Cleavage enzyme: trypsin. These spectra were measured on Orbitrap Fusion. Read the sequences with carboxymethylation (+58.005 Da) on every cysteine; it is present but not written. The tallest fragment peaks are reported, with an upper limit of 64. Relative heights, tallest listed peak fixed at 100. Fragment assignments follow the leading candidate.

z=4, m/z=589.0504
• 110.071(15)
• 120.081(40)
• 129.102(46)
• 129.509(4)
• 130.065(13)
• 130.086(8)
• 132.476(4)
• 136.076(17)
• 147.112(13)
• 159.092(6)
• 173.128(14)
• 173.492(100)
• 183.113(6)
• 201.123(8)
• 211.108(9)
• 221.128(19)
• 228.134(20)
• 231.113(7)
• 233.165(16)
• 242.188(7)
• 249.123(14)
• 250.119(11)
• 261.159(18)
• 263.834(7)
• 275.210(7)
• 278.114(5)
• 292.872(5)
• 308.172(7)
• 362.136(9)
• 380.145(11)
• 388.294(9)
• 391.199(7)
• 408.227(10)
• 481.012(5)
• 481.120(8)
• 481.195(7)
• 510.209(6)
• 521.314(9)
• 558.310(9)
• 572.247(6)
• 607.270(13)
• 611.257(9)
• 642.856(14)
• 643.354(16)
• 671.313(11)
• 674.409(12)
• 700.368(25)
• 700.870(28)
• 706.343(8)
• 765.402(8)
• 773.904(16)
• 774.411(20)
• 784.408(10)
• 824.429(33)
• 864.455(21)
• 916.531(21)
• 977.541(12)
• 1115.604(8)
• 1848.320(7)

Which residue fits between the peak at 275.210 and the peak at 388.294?
The spacing of 113.084 matches leucine or isoleucine (L/I), whose residue mass is 113.084.

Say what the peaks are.
147.11 y1 +K, 275.21 y2 +K, 388.29 y3 +L, 864.46 y7, 977.54 y8 +I, 642.86 y11²⁺ +GLH, 700.37 y12²⁺ +D, 773.90 y13²⁺ +F, 824.43 y14²⁺ +T, 228.13 b2 +LN, 391.20 b3 +Y, 607.27 b5 +DT, 706.34 b6 +V, 129.10 y1-H2O, 130.09 y1-NH3, 211.11 b2-NH3, 308.17 internal-GLH, 362.14 internal-YDT-H2O, 380.15 internal-YDT, 110.07 Imm-H, 120.08 Imm-F, 136.08 Imm-Y, 643.35 y11²⁺+i, 700.87 y12²⁺+i, 774.41 y13²⁺+i

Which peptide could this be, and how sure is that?
LNYDTVTFDGLHISLCDLKK (firm)

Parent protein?
E3 ubiquitin-protein ligase RBBP6 (RBBP6, Q7Z6E9), residues 12 to 31.